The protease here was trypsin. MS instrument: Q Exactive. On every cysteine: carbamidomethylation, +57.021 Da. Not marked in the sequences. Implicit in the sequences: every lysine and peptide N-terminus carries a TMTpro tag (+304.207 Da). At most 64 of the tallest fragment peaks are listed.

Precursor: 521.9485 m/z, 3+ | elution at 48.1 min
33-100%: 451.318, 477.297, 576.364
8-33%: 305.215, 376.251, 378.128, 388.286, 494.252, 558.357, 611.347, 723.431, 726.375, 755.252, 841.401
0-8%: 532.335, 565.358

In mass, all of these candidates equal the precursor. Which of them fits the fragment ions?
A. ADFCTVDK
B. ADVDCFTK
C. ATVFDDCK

Candidate C.

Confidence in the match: 0.99
Peak labels:
576.36,b3
451.32,y1
477.30,b2
611.35,y2
726.38,y3
841.40,y4
723.43,b4
305.22,whole tag
378.13,FDD internal
376.25,b1
558.36,b3-H2O